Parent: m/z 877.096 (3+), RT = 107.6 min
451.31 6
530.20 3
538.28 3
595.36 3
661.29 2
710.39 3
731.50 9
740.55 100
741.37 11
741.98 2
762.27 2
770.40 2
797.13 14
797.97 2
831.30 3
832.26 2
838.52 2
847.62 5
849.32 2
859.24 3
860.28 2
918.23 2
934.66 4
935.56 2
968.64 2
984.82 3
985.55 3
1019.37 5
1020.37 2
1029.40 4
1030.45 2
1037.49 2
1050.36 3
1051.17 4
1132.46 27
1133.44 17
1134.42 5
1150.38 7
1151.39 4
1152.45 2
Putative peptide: (+42.01)-MENLMTSSTLPPLFADEDGSK(+304.21)
How sure: near certain, 99%
Modified residues: acetylation on the N-terminus and a TMTpro tag on K21 | Elemental formula: C107[13C]7H182N24[15N]2O40S2 | Monoisotopic mass: 2628.2624 Da | Intensity explained: 78% | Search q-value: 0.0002 | Source protein: High mobility group protein 20A (HMG20A, Q9NP66) | Organism: Homo sapiens | Measured neutral mass: 2628.266 Da | Residues whose order the peaks leave open: M1-L4, P11-E17
Peak assignments: 451.31: y(1), 538.28: y(2), 595.36: y(3), 710.39: y(4), 740.55: y(11)^2+, 797.13: y(12)^2+, 847.62: y(13)^2+, 934.66: y(15)^2+, 530.20: b(4), 661.29: b(5), 762.27: b(6), 849.32: b(7), 1150.38: b(10), 731.50: y(11)-18^2+, 831.30: b(7)-18, 1019.37: b(9)-18, 1132.46: b(10)-18, 1133.44: b(10)-18 13C, 1151.39: b(10) 13C

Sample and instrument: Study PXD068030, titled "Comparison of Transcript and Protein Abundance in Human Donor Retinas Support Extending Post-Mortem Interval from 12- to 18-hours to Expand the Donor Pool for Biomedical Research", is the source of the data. Sample from Homo sapiens. Experimental condition: material: retina (macular punch inferior to fovea); mixed in multiplex: post-mortem interval 12 h and 18 h, 7 donors; fraction: high pH fraction 24% acetonitrile. Peptides were generated by digestion with trypsin. The instrument was Orbitrap Eclipse, and the fragmentation method was CID. Low-resolution MS/MS; allow 0.5 m/z on fragment masses.